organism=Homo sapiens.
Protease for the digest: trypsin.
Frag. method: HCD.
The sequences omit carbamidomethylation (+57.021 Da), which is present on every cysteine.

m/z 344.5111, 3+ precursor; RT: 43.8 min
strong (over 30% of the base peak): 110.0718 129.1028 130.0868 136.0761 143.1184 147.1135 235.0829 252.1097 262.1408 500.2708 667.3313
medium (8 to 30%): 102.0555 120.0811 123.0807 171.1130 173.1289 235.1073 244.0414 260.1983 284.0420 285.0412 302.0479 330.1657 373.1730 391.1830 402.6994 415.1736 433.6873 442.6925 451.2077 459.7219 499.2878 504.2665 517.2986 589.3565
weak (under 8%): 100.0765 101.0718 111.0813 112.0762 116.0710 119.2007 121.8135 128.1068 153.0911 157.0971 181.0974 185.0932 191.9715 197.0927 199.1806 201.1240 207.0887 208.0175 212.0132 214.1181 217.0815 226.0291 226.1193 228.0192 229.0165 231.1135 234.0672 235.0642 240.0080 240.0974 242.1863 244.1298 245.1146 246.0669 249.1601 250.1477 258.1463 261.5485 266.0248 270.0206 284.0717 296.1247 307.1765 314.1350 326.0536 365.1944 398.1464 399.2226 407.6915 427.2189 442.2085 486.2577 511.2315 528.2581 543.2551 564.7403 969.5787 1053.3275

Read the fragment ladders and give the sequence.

The uncharged mass of the precursor at m/z 344.5111 (3+) is 1030.511 Da.

Reading the y ions from the C-terminus, with water plus a proton (19.018) as the start:
y1 147.1135: +128.0957 = K
y2 262.1408: +115.0273 = D
y3 391.1830: +129.0422 = E
y4 504.2665: +113.0835 = L/I
y5 667.3313: +163.0648 = Y
Last y ion to MH+: 364.19 = a gap (residues unknown)

b series | from N-terminus | start H+ (1.007):
b ion 365.1944: +364.1871 = a gap (residues unknown)
b ion 528.2581: +163.0637 = Y

Together the steps give {364.1871}YLEDK, with each open stretch written as its mass. L = Leu or Ile.

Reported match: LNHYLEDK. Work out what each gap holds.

364.1871 = LNH (calculated 364.186)
The whole peptide comes to 1030.508 Da, against 1030.511 measured.

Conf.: 99%
Peak assignments: {"imm. E": 102.0555, "imm. H": 110.0718, "y1-H2O": 129.1028, "y1-NH3": 130.0868, "imm. Y": 136.0761, "y1": 147.1135, "y2-H2O": 244.1298, "y2-NH3": 245.1146, "y2": 262.1408, "b3": 365.1944, "y3-H2O": 373.1730, "y3": 391.1830, "y6++": 402.6994, "internal NHY": 415.1736, "y7-NH3++": 451.2077, "y7++": 459.7219, "y4-H2O": 486.2577, "y4": 504.2665, "b4-NH3": 511.2315, "b4": 528.2581, "internal HYLE": 543.2551, "y5": 667.3313}